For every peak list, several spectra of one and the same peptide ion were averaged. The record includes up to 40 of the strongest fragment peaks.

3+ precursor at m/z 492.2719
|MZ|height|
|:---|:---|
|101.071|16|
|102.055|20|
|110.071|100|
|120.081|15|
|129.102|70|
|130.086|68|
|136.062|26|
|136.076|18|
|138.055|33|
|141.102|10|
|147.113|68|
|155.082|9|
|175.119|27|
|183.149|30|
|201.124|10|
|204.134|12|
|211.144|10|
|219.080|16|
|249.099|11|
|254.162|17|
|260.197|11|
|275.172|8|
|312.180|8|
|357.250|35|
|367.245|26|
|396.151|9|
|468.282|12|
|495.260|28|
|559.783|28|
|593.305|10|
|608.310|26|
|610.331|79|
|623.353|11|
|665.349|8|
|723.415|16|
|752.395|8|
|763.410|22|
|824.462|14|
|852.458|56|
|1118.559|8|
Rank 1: RPIQDLEHEPIK [99%]
Mods: none; Molecular formula: C65H107N19O20; Share of listed intensity explained: 80%; Cleavages seen: 9 of 11; Source protein: Inner membrane protein YhjD (yhjD, P37642); Species: Escherichia coli
Fragment matches: 101.071 is Q immonium, 102.055 is E immonium, 110.071 is H immonium, 129.102 is y(1)-H2O, 130.086 is y(1)-NH3, 147.113 is y(1), 175.119 is b(3)-H2O++, 183.149 is int PI-CO, 211.144 is int PI, 254.162 is b(2), 260.197 is y(2), 312.180 is y(5)++, 357.250 is y(3), 367.245 is b(3), 396.151 is int EHE, 468.282 is y(4)-H2O, 495.260 is b(8)++, 559.783 is b(9)++, 593.305 is b(5)-NH3, 608.310 is b(10)++, 610.331 is b(5), 623.353 is y(5), 723.415 is b(6), 752.395 is y(6), 824.462 is a(7), 852.458 is b(7), 1118.559 is b(9)

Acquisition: The sample originates from Escherichia coli. Ions fragmented via HCD.